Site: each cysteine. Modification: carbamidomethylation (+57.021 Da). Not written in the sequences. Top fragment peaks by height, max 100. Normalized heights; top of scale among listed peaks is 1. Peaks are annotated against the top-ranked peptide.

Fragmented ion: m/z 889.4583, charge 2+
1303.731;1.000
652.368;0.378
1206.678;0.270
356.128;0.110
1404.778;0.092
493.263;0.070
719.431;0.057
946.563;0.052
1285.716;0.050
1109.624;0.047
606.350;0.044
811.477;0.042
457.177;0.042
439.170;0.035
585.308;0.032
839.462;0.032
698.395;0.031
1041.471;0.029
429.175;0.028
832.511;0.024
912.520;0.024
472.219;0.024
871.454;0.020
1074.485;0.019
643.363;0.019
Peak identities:
ion	m/z
y12	1303.731
y12++	652.368
y11	1206.678
b3-H2O	356.128
y13	1404.778
y5	493.263
y7	719.431
y9	946.563
y12-H2O	1285.716
y10	1109.624
y6	606.350
b4-H2O	457.177
int(PPYNI)	585.308
int(PPYNIL)	698.395
b9-H2O	1041.471
y8	832.511
int(PPYN)	472.219
y12-H2O++	643.363
Possible peptides:
* EPM(+15.99)TPPYNILITGSTK	very high
Theoretical neutral mass: 1776.8968 Da
Share of listed intensity explained: 92%
Backbone bonds with an ion: 9 of 15
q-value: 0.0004
Neutral mass: 1776.902 Da
Residues whose order the peaks leave open: E1-M3, T12-K16

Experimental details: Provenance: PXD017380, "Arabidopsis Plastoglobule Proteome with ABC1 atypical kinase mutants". The biological source of the sample is Arabidopsis thaliana. The sample: strain: Col-0; time: 2.5 weeks growth; medium: soil, 16 hour photoperiod. Digestion was done with trypsin. Measured on Q Exactive.